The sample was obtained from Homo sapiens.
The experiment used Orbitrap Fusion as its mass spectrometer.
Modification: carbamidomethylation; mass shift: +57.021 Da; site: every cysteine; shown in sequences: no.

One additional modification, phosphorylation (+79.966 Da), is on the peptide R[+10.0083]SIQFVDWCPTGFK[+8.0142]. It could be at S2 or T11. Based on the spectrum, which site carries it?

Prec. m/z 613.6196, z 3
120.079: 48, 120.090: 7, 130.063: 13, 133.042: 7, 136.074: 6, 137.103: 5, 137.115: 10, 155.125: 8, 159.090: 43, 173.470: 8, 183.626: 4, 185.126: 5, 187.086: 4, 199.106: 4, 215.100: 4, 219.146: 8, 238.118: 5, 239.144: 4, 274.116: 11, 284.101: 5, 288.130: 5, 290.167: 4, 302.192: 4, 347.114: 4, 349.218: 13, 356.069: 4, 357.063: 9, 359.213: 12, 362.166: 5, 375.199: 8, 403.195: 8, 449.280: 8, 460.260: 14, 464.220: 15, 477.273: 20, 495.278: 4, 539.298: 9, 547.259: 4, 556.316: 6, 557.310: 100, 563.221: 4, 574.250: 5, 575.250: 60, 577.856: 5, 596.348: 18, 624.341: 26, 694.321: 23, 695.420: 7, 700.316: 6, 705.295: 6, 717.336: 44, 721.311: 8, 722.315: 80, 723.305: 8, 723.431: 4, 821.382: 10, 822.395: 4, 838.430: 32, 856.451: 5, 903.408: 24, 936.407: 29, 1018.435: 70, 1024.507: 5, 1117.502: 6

The modification must be on S2, not on T11, to fit y5 at 557.310, b5 at 722.315 and y8 at 1018.435. Result: site S2, R[+10.0083]S[+79.9663]IQFVDWCPTGFK[+8.0142].

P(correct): 99%
Peaks accounted for:
imm F	120.08
imm C(cam)	133.04
y1-H2O	137.12
y1	155.13
imm W	159.09
internal-PT	199.11
internal-VD	215.10
b4-H3PO4^2	239.14
b4^2	288.13
y2	302.19
internal-WC	347.11
b3-H3PO4	349.22
y3	359.21
internal-FVD	362.17
internal-QFV	375.20
internal-PTGF	403.20
y4	460.26
b4-H3PO4	477.27
y5-H2O	539.30
a4	547.26
y5	557.31
b4	575.25
b5-H3PO4	624.34
a5	694.32
y6-NH3	700.32
b5-NH3	705.30
y6	717.34
b5	722.32
b6	821.38
b6 iso1	822.40
b7-H3PO4	838.43
y7	903.41
b7	936.41
y8	1018.44
b8-H3PO4	1024.51
y9	1117.50